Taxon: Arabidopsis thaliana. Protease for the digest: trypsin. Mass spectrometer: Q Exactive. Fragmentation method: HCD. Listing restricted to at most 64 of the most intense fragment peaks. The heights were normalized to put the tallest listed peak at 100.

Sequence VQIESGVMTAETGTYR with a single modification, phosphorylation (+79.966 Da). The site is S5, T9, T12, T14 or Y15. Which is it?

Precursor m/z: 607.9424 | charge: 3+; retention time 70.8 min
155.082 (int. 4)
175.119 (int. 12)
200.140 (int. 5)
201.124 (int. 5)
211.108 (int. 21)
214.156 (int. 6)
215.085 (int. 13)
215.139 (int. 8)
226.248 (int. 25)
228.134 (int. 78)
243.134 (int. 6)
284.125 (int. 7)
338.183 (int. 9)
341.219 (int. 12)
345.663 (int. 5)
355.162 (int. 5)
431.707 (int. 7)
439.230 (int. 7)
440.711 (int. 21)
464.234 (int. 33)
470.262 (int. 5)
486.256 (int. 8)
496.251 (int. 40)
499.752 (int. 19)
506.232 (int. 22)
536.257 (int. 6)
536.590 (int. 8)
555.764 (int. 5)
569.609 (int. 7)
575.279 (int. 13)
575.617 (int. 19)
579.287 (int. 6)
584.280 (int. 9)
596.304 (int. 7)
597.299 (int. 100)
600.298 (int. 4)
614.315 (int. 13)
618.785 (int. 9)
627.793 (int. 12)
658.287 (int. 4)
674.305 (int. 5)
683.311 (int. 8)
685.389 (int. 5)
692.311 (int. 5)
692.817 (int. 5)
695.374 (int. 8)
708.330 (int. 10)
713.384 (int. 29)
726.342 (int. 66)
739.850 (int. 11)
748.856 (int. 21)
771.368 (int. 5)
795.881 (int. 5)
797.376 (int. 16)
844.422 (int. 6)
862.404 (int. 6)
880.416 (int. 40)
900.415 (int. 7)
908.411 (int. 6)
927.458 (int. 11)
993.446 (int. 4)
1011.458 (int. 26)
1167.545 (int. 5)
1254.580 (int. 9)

Site = T9; peptide = VQIESGVMT(+79.97)AETGTYR. There is a fit between y6 at 726.342 and y7 at 797.376 and T9, and none between y6 at 726.342 and y7 at 797.376 and T12. b6 at 614.315, b7 at 713.384 and b8 at 844.422 will fit T9 but will not fit S5. The observation of y4 at 496.251, y6 at 726.342 and y7 at 797.376 is consistent with T9 and inconsistent with T14.

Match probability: 99%
What each peak is: y1 = 175.119, a2 = 200.140, b2-NH3 = 211.108, internal-IE-CO = 215.139, b2 = 228.134, internal-IE = 243.134, y2 = 338.183, b3 = 341.219, y6-NH3++ = 355.162, y3 = 439.230, y8-H3PO4++ = 440.711, b4 = 470.262, y4 = 496.251, y9-H3PO4++ = 506.232, y10-H3PO4++ = 555.764, prec-H3PO4+++ = 575.279, prec-H3PO4+++ isotope = 575.617, y5-H2O = 579.287, y11-H3PO4++ = 584.280, b6-H2O = 596.304, y5 = 597.299, b6 = 614.315, y12-H3PO4++ = 627.793, a7 = 685.389, y13-H3PO4++ = 692.311, y13-H3PO4++ isotope = 692.817, b7-H2O = 695.374, y6-H2O = 708.330, b7 = 713.384, y6 = 726.342, y14-H3PO4++ = 748.856, y7 = 797.376, b8 = 844.422, y8-H3PO4 = 880.416, b9-H3PO4 = 927.458, y9-H3PO4 = 1011.458, y11-H3PO4 = 1167.545, y12-H3PO4 = 1254.580